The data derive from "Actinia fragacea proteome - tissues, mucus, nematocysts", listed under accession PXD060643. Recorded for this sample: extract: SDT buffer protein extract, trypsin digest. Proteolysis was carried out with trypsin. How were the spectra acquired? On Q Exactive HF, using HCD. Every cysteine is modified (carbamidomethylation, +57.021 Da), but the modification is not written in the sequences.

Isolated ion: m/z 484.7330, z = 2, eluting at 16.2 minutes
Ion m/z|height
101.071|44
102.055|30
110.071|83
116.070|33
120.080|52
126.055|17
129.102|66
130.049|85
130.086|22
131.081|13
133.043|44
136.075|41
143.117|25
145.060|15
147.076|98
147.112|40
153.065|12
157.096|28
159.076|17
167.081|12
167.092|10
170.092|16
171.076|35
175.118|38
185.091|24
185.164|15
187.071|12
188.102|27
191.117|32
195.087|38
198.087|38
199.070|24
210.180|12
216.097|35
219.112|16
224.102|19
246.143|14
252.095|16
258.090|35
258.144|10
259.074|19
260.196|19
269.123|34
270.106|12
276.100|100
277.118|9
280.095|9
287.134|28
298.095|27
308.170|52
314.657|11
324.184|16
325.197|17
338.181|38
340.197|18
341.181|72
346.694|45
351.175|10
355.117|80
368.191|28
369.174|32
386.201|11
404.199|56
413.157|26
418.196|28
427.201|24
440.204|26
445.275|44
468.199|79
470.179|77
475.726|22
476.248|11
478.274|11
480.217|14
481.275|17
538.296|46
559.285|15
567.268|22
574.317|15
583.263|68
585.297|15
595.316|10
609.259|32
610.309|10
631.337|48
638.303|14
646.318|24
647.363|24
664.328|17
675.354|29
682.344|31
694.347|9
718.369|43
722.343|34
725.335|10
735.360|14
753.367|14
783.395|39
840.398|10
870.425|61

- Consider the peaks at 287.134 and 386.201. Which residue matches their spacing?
  They sit 99.067 apart, and that matches valine (V) (residue mass 99.068).

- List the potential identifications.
  QSAVIGHCP (confident)

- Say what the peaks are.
  a1 (101.07) | imm. H (110.07) | y1 (116.07) | imm. C(cam) (133.04) | a2 (188.10) | b2-H2O (198.09) | b2-NH3 (199.07) | b2 (216.10) | y2-H2O (258.09) | int(SAV) (258.14) | b3-H2O (269.12) | b3-NH3 (270.11) | y2 (276.10) | b3 (287.13) | int(IGH) (308.17) | b7-H2O++ (338.18) | int(GHC) (355.12) | b4-H2O (368.19) | b4-NH3 (369.17) | b4 (386.20) | y3 (413.16) | b8-H2O++ (418.20) | b8++ (427.20) | int(IGHC) (468.20) | y4 (470.18) | precursor-H2O++ (475.73) | b5-H2O (481.28) | b6-H2O (538.30) | y5 (583.26) | b7-H2O (675.35) | y7 (753.37) | y8 (840.40)

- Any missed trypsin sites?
  Count: 0.

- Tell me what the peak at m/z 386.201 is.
  m/z 386.201 represents b4, namely the first 4 residues (QSAV), charge 1+.